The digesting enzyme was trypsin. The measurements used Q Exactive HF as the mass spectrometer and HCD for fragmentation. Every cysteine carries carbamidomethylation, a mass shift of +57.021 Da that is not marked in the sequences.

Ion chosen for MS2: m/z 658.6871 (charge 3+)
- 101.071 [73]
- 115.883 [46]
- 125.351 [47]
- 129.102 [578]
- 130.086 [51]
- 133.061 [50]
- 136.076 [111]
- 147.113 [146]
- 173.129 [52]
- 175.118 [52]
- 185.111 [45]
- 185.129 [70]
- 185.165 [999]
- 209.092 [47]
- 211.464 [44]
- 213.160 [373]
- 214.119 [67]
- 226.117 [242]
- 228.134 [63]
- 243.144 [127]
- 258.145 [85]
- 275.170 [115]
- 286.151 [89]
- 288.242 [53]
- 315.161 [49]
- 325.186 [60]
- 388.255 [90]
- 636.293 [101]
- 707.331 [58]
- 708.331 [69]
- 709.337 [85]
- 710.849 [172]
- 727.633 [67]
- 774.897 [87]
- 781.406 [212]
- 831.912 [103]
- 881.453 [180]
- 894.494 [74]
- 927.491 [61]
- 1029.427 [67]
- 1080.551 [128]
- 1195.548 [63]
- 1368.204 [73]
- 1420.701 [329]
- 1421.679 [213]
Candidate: VIVNKPGADGEIGYTELAK
Estimated probability: 90%
Chemical formula: C88H144N22O29 | Monoisotopic mass: 1973.0470 Da | Error: -3.8 ppm | Explained intensity: 68% | Backbone bonds with an ion: 8 of 18 | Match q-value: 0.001 | Measured neutral mass: 1973.039 Da | Termini: one end was not made by the enzyme
Assignments: 129.102 y1-H2O | 130.086 y1-NH3 | 136.076 Y immonium | 147.113 y1 | 185.129 internal LA | 185.165 a2 | 213.160 b2 | 214.119 internal VN | 226.117 internal PGA | 243.144 internal NK | 710.849 y14^2 | 774.897 y15^2 | 781.406 y7 | 831.912 y16^2 | 881.453 y17^2 | 894.494 b9 | 1080.551 b11 | 1420.701 y14